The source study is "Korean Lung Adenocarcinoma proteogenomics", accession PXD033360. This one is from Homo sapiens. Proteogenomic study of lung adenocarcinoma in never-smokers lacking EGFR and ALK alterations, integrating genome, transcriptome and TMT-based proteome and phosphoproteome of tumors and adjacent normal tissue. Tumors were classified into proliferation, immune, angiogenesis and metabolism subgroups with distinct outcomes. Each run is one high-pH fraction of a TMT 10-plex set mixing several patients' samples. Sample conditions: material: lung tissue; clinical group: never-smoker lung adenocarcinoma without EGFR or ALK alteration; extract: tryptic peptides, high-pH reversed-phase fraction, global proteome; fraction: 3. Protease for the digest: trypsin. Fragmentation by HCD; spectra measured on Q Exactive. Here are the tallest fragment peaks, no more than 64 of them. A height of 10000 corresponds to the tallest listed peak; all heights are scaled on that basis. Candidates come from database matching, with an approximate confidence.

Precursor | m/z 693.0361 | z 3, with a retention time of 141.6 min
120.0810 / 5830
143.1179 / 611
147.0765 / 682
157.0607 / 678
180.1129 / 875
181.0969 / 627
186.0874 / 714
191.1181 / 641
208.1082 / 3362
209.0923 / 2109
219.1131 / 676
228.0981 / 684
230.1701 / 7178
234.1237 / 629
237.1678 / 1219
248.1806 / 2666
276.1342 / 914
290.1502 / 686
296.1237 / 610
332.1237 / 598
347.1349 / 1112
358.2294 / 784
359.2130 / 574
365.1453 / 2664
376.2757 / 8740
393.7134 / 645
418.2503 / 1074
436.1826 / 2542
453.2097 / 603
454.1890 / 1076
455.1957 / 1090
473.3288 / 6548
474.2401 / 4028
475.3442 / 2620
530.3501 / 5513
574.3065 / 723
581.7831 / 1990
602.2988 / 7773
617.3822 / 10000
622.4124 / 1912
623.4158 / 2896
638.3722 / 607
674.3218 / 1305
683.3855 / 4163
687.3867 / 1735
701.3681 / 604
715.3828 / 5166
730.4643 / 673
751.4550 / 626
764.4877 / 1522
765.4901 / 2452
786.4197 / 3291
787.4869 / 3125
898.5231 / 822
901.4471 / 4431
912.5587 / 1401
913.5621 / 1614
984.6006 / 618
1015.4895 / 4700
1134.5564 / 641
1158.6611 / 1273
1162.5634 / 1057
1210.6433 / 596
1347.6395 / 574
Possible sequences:
1. (+229.16)-EDQIADNFQGISGPK(+229.16) (confidence 99%)
Modified residues: a TMT 6/10/11-plex tag on the N-terminus and a TMT 6/10/11-plex tag on K15
Chemical formula: C85[13C]8H147N21[15N]2O30
Theoretical neutral mass: 2076.0893 Da
Precursor error: -1.4 ppm
Bonds covered: 14 of 14
Protein match: Oxidation resistance protein 1 (OXR1, Q8N573)
Organism: Homo sapiens
Precursor neutral mass: 2076.086 Da
Order taken from the database: none
Ions assigned:
imm(F): 120.0810
internal-QG: 186.0874
tag ion: 230.1701
y2^2: 237.1678
internal-FQ: 276.1342
b1: 359.2130
y1: 376.2757
y2: 473.3288
b2: 474.2401
y3: 530.3501
a3: 574.3065
b3: 602.2988
y4: 617.3822
a4: 687.3867
b4: 715.3828
y5: 730.4643
b5: 786.4197
y6: 787.4869
y7-NH3: 898.5231
b6: 901.4471
b7: 1015.4895
a8: 1134.5564
b8: 1162.5634
b10: 1347.6395